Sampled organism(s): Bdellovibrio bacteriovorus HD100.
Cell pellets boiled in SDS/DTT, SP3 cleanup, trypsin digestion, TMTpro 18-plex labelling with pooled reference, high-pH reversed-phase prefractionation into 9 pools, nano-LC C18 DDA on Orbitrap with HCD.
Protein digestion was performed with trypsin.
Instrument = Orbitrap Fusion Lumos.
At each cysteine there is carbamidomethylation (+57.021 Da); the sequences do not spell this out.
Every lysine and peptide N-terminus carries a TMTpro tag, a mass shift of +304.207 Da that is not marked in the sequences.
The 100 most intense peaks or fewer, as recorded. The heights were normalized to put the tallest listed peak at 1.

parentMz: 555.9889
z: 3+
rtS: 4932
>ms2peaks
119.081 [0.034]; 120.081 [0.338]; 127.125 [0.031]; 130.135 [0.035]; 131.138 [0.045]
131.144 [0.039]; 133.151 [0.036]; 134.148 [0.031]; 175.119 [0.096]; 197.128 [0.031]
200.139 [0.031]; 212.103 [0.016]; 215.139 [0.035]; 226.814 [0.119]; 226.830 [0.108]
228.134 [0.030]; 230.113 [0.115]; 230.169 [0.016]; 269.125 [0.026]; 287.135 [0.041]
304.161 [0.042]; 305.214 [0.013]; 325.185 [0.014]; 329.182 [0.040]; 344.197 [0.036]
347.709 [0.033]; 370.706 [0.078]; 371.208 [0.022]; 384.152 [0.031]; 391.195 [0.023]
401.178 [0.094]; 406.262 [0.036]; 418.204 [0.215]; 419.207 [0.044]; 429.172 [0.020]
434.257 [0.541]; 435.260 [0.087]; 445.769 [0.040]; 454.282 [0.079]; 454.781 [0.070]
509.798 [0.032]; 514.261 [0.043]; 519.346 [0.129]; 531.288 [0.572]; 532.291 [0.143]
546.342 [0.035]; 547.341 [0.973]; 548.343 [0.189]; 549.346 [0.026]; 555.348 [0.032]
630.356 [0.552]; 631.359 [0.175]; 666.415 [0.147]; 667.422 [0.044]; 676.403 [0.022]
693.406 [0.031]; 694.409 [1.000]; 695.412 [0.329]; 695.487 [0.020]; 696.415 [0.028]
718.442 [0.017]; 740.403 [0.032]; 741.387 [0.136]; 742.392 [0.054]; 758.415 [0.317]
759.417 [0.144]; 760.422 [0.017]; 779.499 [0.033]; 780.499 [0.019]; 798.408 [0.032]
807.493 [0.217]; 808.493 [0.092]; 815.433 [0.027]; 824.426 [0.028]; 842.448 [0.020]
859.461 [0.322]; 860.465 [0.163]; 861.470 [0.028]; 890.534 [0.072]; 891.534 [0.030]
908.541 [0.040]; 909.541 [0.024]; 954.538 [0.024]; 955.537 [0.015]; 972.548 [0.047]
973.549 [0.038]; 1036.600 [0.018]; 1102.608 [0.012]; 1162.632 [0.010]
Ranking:
1) EIFLTQVINER (prob. 0.99)
Theoretical neutral mass: 1664.9422 Da | Mass error: +1.6 ppm | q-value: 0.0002 | Protein: Putative methyl accepting chemotaxis protein (Bd1340, Q6MNB9) | Position in protein: 58-68 | Taxon: Bdellovibrio bacteriovorus | Precursor neutral mass: 1664.945 Da
Annotated peaks:
- 694.409: b3
- 547.341: b2
- 531.288: y4
- 630.356: y5
- 434.257: b1
- 120.081: imm(F)
- 695.412: b3 M+1
- 859.461: y7
- 758.415: y6
- 807.493: b4
- 418.204: y3
- 548.343: b2 M+1
- 631.359: y5 M+1
- 860.465: y7 M+1
- 666.415: a3
- 759.417: y6 M+1
- 532.291: y4 M+1
- 741.387: y6-NH3
- 519.346: a2
- 230.113: int(TQ)
- 175.119: y1
- 401.178: y3-NH3
- 808.493: b4 M+1
- 435.260: b1 M+1
- 370.706: y6-H2O++
- 890.534: b5-H2O
- 742.392: y6-NH3 M+1
- 972.548: y8
- 131.138: tag reporter
- 667.422: a3 M+1
- 419.207: y3 M+1
- 514.261: y4-NH3
- 304.161: y2
- 287.135: y2-NH3
- 329.182: int(TQV)
- 908.541: b5
- 131.144: tag reporter
- 973.549: y8 M+1
- 406.262: a1
- 133.151: tag reporter
- 130.135: tag reporter
- 215.139: int(LT)
- 779.499: a4
- 740.403: y6-H2O
- 197.128: int(LT-H2O)
- 134.148: tag reporter
- 200.139: int(QV-CO)
- 127.125: tag reporter
- 891.534: b5-H2O M+1
- 228.134: int(QV)
- 696.415: b3 M+2
- 861.470: y7 M+2
- 549.346: b2 M+2
- 909.541: b5 M+1
- 954.538: y8-H2O
- 371.208: y6-H2O++ M+1
- 676.403: b3-H2O
- 780.499: a4 M+1
- 1036.600: b6
- 760.422: y6 M+2
- 212.103: int(TQ-H2O)
- 955.537: y8-H2O M+1
- 305.214: intact tag